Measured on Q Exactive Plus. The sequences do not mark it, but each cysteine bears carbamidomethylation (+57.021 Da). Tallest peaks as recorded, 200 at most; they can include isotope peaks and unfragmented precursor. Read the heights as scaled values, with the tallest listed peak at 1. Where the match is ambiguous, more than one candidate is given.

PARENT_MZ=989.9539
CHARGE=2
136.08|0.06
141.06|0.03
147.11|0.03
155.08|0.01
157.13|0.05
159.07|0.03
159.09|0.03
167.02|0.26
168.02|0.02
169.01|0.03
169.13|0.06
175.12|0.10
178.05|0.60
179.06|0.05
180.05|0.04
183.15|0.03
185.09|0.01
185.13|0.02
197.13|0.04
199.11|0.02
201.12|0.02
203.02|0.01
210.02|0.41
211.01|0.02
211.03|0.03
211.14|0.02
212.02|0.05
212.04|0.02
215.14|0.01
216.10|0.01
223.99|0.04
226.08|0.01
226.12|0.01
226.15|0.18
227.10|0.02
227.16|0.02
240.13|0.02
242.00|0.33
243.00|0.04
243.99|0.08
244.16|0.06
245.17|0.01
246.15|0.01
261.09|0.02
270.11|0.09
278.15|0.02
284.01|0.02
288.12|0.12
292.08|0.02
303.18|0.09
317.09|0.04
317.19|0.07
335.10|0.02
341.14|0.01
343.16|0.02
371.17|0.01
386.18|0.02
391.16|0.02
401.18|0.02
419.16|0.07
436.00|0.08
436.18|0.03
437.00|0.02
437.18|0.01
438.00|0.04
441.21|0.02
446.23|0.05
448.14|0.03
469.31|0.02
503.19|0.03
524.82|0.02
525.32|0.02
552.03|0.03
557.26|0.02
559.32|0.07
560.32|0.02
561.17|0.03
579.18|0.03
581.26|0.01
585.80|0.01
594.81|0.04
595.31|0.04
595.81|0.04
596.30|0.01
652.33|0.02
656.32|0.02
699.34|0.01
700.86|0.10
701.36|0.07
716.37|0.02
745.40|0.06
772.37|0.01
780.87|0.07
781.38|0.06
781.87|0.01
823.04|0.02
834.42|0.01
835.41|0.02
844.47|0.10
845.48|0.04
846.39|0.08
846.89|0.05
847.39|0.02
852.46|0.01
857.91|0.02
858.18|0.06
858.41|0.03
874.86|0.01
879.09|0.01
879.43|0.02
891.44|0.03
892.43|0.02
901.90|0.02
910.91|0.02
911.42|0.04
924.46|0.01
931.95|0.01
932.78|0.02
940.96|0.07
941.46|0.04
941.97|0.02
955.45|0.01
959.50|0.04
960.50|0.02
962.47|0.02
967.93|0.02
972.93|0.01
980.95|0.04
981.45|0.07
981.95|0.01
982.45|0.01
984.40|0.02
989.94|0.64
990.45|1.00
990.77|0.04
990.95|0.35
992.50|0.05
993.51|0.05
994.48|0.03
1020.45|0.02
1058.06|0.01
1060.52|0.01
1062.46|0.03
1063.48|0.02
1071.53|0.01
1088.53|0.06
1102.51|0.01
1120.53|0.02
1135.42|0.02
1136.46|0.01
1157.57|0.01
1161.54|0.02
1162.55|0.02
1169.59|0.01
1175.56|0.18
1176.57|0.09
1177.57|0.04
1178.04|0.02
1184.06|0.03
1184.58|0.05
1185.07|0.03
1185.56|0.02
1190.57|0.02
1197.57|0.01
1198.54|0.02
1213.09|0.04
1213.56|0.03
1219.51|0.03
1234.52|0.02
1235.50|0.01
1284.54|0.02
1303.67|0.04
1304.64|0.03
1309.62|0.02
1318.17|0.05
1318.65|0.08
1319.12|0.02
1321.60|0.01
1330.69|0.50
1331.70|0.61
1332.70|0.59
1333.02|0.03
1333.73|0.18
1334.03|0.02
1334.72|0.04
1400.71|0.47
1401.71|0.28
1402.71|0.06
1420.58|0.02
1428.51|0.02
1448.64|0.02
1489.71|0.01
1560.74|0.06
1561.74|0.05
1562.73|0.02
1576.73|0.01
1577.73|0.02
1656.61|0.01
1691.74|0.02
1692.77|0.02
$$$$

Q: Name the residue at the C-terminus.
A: That is arginine (R).

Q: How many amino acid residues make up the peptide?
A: 17 residues in total.

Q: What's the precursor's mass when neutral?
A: By the relation M = (m/z − 1.00728) × 2, M is 1977.893 Da.

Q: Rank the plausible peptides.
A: GTEMCPKSEDVWLEAAR
Probability correct: 0.99
Other possibilities: none

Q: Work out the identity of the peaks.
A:
990.45: parent++ 13C
989.94: parent++
1400.71: y12
990.95: parent++ 13C2
1401.71: y12 13C
1175.56: y10
288.12: b3
175.12: y1
700.86: y12++
844.47: y7
270.11: b3-H2O
1176.57: y10 13C
846.39: y14++
780.87: y13++
419.16: b4
981.45: parent-NH3++
317.19: y3
559.32: y5
701.36: y12++ 13C
1560.74: y13
1402.71: y12 13C2
1088.53: y9
781.38: y13++ 13C
745.40: y6
846.89: y14++ 13C
1561.74: y13 13C
446.23: y4
980.95: parent-H2O++
911.42: y15++ 13C
1177.57: y10 13C2
845.48: y7 13C
1303.67: y11
959.50: y8
579.18: b5
561.17: b5-H2O
141.06: b2-H2O
159.07: b2
159.09: imm W
560.32: y5 13C
910.91: y15++
391.16: a4
656.32: int. PKSEDV
652.33: y11++
386.18: int. CPK
1420.58: b12
847.39: y14++ 13C2
557.26: int. PKSED
1562.73: y13 13C2
401.18: int. DVW
960.50: y8 13C
246.15: y2
981.95: parent-NH3++ 13C
982.45: parent-NH3++ 13C2
772.37: y13-NH3++
437.18: b8-H2O++
781.87: y13++ 13C2